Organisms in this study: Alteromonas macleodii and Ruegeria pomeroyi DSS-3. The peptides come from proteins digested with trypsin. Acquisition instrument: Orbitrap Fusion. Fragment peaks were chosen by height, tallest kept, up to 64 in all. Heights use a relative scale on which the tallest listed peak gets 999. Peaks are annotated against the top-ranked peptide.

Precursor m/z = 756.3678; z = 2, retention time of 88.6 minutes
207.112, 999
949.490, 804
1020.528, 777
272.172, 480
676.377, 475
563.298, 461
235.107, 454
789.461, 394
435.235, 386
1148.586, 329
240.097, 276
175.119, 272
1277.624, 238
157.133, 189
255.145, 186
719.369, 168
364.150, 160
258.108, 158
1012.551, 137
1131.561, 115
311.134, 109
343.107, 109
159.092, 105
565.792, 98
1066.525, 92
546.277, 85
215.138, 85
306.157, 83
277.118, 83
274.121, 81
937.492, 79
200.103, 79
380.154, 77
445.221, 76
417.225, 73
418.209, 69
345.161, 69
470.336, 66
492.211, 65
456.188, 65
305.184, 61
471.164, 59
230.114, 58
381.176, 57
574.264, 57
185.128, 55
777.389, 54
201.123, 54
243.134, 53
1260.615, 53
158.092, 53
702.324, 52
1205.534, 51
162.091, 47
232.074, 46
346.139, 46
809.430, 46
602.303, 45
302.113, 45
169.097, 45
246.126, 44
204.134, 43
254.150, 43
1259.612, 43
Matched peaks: 158.092 [y1-NH3]; 175.119 [y1]; 200.103 [internal QA]; 207.112 [a2]; 230.114 [internal EQ-CO]; 232.074 [internal AC(cam)]; 235.107 [b2]; 240.097 [internal EQ-H2O]; 246.126 [internal C(cam)L-CO]; 255.145 [y2-NH3]; 258.108 [internal EQ]; 272.172 [y2]; 274.121 [internal C(cam)L]; 277.118 [internal FE]; 345.161 [internal AC(cam)L]; 346.139 [b3-H2O]; 364.150 [b3]; 417.225 [y3-H2O]; 418.209 [y3-NH3]; 435.235 [y3]; 492.211 [b4]; 563.298 [y4]; 676.377 [y5]; 789.461 [y6]; 949.490 [y7]; 1020.528 [y8]; 1131.561 [y9-NH3]; 1148.586 [y9]; 1259.612 [y10-H2O]; 1260.615 [y10-H2O+i]; 1277.624 [y10]
Potential peptides:
  SFEQAC(cam)LIQYPR (0.99)
Chemical formula: C67H102N18O20S
Calculated mass: 1510.7238 Da
Precursor error: -1.9 ppm
Explained intensity: 76%
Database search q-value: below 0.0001
From protein: DUF502 domain-containing protein (SPO2062, Q5LRR3)
Location: 132-143
Neutral mass: 1510.721 Da